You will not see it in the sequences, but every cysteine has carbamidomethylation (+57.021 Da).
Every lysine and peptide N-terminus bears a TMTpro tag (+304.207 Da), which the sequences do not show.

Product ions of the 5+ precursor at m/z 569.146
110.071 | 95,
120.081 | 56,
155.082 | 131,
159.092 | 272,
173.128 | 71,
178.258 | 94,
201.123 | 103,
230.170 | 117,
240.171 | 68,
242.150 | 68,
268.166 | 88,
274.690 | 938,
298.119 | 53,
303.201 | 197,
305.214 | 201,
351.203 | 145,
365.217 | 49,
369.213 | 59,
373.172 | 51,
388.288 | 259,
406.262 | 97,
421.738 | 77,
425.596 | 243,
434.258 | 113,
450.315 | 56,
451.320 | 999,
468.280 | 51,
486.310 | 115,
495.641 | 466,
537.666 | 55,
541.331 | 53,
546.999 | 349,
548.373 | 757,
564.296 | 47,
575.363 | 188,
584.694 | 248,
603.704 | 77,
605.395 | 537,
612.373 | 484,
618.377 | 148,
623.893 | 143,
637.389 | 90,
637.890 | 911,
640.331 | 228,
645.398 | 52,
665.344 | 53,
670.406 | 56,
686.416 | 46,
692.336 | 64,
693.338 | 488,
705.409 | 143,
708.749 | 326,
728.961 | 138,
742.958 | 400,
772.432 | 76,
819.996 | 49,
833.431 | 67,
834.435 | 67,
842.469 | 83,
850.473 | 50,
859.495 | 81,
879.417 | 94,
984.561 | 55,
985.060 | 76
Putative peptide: EIGTHKPLPGITVGDIGPK (prob. 99%)
PTMs: only the fixed ones
Share of listed intensity explained: 67%
Cleavages seen: 14 of 18
Neutral mass: 2840.694 Da
Order not fixed by the main ion series: I2-T4, P9-G10, V13-G14
Ion assignments:
451.320: y1 +K
548.373: y2 +P
274.690: y2++
605.395: y3 +G
303.201: y3++
434.258: b1 +E
705.409: b4 +IGT
842.469: b5 +H
421.738: b5++
637.890: b6++ +K
425.596: b6+++
686.416: b7++ +P
742.958: b8++ +L
495.641: b8+++
819.996: b10++ +PG
546.999: b10+++
584.694: b11+++ +I
618.377: b12+++ +T
670.406: b14+++ +VG
708.749: b15+++ +D
406.262: a1
155.082: internal PG
173.128: internal TV-CO
201.123: internal TV
268.166: internal LPG
365.217: internal PLPG
369.213: internal PGIT
373.172: internal TVGD
468.280: internal PGITV
110.071: imm H
305.214: tag ion

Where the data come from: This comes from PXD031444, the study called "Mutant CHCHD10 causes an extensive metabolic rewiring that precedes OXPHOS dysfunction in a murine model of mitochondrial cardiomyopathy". Biological source: Mus musculus. Experimental condition: material: heart. Digestion protease: trypsin. The instrument was Orbitrap Fusion Lumos, and the fragmentation method was HCD.